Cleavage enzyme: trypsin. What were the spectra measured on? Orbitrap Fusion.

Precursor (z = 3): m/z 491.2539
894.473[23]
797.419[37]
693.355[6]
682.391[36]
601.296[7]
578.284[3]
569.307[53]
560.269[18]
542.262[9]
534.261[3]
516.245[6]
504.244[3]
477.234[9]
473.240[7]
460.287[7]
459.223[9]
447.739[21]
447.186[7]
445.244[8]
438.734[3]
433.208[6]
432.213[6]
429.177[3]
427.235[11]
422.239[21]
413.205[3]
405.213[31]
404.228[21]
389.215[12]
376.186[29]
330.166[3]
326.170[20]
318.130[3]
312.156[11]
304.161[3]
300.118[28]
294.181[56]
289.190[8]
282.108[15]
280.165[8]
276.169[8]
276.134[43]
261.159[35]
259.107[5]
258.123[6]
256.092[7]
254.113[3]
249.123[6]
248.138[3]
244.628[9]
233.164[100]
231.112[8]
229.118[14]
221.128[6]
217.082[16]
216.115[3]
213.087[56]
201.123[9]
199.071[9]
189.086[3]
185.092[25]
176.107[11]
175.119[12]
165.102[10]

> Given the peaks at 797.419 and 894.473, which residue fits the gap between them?
The residue matching the gap of 97.054 is proline (P), residue mass 97.053.

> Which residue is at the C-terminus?
K (lysine).

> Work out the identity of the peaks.
y2 294.18 | y3 422.24 | y4 569.31 | y5 682.39 | y6 797.42 | y7 894.47 | y7++ 447.74 | b2 261.16 | b3 376.19 | b4 477.23 | b5 578.28 | y2-H2O 276.17 | y3-H2O 404.23 | y3-NH3 405.21 | y7-H2O++ 438.73 | b4-H2O 459.22 | b5-H2O 560.27 | a2 233.16 | int PD-CO 185.09 | int DT-CO 189.09 | int DT-H2O 199.07 | int ID-CO 201.12 | int PD 213.09 | int DT 217.08 | int ID 229.12 | int FQ-CO 248.14 | int FQ 276.13 | int DTT-H2O 300.12 | int IDT-H2O 312.16 | int DTT 318.13 | int PDL 326.17 | int IDT 330.17 | int LFQ 389.22 | int PDLF 473.24 | int DLFQ 504.24 | int PDLFQ 601.30

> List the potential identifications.
FIDTTPDLFQFK (99%)

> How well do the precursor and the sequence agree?
Using the theoretical m/z of 491.2538, one obtains an error of +0.3 ppm.